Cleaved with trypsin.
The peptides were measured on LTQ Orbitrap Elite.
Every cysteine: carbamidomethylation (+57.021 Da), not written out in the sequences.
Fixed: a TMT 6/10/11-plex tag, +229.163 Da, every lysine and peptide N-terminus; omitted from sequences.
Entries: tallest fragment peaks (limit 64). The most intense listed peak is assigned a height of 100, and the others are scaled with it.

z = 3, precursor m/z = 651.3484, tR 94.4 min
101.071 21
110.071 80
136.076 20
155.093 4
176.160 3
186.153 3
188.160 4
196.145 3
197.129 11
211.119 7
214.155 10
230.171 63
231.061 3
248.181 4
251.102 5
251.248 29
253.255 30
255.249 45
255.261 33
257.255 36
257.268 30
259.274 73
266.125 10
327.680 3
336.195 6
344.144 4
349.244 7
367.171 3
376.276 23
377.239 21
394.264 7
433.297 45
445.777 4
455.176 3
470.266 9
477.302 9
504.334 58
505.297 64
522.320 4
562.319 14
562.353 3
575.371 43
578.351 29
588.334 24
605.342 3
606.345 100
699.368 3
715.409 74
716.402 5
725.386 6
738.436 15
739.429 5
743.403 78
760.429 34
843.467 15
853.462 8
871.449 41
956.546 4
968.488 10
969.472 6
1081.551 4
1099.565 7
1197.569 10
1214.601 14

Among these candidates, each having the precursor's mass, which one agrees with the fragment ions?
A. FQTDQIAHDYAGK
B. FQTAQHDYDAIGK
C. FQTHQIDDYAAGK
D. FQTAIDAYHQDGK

Selected: C, FQTHQIDDYAAGK. The number of matched b and y ions is 6 for A, 5 for B, 13 for C and 5 for D.

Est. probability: 99%
Ion assignments: 376.276 is y1, 433.297 is y2, 504.334 is y3, 575.371 is y4, 738.436 is y5, 853.462 is y6, 968.488 is y7, 377.239 is b1, 505.297 is b2, 606.345 is b3, 743.403 is b4, 1099.565 is b7, 1214.601 is b8, 588.334 is b3-H2O, 1197.569 is b8-NH3, 349.244 is a1, 477.302 is a2, 578.351 is a3, 715.409 is a4, 231.061 is int. DD, 266.125 is int. HQ, 344.144 is int. IDD, 367.171 is int. QTH, 101.071 is Q immonium, 110.071 is H immonium, 136.076 is Y immonium, 230.171 is cleaved tag